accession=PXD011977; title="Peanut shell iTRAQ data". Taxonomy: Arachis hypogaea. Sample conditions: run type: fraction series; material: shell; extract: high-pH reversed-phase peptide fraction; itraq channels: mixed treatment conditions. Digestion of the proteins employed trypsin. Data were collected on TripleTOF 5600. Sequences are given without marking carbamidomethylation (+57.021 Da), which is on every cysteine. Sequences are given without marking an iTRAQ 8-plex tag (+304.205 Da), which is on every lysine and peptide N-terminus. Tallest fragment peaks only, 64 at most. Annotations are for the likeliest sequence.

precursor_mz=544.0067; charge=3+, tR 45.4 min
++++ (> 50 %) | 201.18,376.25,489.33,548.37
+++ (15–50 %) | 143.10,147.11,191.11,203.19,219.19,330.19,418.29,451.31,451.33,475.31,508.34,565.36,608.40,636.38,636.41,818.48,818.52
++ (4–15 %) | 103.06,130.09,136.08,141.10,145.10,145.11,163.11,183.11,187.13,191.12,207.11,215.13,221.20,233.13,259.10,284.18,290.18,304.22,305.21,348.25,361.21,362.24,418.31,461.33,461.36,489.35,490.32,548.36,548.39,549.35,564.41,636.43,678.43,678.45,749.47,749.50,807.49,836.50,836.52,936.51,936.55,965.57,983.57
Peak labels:
mz,ion
451.31,y1 +K
548.37,y2 +P
376.25,b1 +A
489.33,b2 +L
636.41,b3 +F
749.47,b4 +L
836.52,b5 +S
983.57,b6 +F
818.52,b5-H2O
965.57,b6-H2O
348.25,a1
461.33,a2
608.40,a3
305.21,intact tag
Peptide call: ALFLSFVPK (confidence 0.99)
PTMs: only the fixed ones
Calculated monoisotopic mass: 1629.0115 Da
Bond coverage: 8 of 8
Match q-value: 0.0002